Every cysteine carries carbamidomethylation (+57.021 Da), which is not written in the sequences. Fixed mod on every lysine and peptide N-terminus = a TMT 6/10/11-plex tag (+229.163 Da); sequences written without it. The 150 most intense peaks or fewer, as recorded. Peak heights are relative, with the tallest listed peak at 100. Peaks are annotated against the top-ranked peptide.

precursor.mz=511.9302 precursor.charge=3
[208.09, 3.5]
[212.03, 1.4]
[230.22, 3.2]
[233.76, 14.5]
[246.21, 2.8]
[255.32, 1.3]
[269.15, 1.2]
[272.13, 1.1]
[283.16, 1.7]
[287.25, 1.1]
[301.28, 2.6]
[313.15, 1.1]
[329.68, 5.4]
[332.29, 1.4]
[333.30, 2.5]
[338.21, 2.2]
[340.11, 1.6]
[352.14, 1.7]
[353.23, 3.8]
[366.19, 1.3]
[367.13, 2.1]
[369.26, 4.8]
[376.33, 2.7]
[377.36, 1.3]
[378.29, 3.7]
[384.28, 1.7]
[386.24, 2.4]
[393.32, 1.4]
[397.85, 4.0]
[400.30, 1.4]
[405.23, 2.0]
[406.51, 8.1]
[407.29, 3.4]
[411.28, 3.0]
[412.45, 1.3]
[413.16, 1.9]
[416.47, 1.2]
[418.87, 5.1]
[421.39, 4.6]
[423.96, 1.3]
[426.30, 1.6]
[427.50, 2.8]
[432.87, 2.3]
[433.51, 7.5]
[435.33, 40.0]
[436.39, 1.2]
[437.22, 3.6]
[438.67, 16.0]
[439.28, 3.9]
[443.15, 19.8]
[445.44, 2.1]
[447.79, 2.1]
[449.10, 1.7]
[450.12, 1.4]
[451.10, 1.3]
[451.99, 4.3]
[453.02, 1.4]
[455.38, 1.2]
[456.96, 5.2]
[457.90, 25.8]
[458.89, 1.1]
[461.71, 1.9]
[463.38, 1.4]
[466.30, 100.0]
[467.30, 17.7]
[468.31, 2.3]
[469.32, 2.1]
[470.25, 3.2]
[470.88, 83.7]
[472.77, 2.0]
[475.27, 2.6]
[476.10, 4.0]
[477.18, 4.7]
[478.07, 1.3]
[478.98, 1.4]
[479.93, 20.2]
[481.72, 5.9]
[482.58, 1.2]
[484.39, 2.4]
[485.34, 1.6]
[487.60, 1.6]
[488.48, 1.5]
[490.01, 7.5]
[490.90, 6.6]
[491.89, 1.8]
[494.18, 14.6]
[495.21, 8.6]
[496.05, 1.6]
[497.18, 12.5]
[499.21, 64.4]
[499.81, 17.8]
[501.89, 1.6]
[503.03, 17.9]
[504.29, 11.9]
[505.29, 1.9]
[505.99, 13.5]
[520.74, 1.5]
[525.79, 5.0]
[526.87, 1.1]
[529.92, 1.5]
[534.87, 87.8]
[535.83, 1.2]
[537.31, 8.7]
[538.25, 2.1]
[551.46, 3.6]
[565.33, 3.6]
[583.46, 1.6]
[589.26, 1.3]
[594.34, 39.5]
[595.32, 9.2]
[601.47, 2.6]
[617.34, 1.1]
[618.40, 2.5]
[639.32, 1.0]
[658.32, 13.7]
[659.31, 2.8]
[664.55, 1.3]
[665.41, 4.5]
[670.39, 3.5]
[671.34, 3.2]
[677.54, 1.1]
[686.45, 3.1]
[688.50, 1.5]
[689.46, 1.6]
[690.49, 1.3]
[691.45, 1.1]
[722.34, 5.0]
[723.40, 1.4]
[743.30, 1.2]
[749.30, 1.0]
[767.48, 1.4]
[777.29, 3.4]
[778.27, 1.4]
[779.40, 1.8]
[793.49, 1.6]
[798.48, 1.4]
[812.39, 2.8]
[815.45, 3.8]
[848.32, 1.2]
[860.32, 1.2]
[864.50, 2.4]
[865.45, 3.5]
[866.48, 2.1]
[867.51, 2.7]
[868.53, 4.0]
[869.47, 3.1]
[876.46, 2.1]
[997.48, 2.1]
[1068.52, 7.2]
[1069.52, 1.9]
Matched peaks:
y3+	369.26
y4+	466.30
y4++	233.76
y5+	537.31
y6+	594.34
y7+	665.41
y7++	333.30
y8+	722.34
y10+	876.46
y10++	438.67
b3+	504.29
b5+	658.32
b7+	812.39
b7++	406.51
b8++	435.33
b9++	470.88
b10+	997.48
b10++	499.21
b11+	1068.52
b11++	534.87
prec-H2O+++	505.99
b3+ 13C	505.29
y5+ 13C	538.25
y6+ 13C	595.32
b5+ 13C	659.31
y8+ 13C	723.40
b11+ 13C	1069.52
Call: GGCPGPGGAGAPPPR
P(correct): 0.99
Modifications: only the fixed ones
Calculated mass: 1532.7721 Da
Precursor error: -2.2 ppm
Matched intensity: 56%
Protein match: Phosphatidate cytidylyltransferase 1 (Cds1, P98191)
Residues: 8-22
Residues whose order the peaks leave open: G1-C3, P4-G5, P6-G7, P13-R15

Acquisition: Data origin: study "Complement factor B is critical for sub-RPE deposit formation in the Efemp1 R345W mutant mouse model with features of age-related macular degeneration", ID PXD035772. Sampled organism(s): Mus musculus. Proteins were proteolysed with trypsin. These are CID spectra acquired on Orbitrap Fusion Lumos. Low-resolution MS/MS; allow 0.5 m/z on fragment masses.